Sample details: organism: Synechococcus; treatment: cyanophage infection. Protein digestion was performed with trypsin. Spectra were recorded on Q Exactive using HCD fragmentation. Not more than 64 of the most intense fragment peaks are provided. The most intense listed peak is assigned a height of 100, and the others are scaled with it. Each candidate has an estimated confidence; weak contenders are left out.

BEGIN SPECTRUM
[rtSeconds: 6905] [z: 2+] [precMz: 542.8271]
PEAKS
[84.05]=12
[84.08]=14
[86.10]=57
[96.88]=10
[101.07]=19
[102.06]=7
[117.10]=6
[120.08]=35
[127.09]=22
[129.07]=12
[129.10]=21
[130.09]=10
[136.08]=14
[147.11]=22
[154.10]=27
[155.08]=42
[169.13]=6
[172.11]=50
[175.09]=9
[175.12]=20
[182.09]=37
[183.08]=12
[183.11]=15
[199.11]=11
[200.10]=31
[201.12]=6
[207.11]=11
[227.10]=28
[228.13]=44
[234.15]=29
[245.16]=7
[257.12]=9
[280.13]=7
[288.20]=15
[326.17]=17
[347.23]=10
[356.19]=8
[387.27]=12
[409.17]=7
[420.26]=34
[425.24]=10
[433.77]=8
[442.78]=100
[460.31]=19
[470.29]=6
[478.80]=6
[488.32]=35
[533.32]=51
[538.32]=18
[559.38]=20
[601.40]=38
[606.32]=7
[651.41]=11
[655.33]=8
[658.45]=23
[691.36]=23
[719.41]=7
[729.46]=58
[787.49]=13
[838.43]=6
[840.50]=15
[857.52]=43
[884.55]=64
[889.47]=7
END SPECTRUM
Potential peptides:
  GAVQQLTVIR (confidence 99%)
Elemental formula: C47H85N15O14 | Theoretical neutral mass: 1083.6400 Da | Error: -0.4 ppm | Intensity explained: 32% | Bond coverage: 8 of 9 | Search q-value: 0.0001 | Stretches of unproven order: G1-A2
Annotated peaks:
  175.12 y1
  288.20 y2
  387.27 y3
  488.32 y4
  601.40 y5
  729.46 y6
  857.52 y7
  478.80 y8++
  129.07 b2
  228.13 b3
  356.19 b4
  840.50 y7-NH3
  420.26 y7-H2O++
  470.29 y8-NH3++
  101.07 a2
  84.05 Q-NH3 immonium
  86.10 L/I immonium
Probable second peptide in the scan: QAPEVVLISK, 2+, precursor 542.32. Ions: y1 147.11, b2 200.10, y2 234.15, y3 347.23, y4 460.31, y5 559.38, y6 658.45, y7 787.49, y8 884.55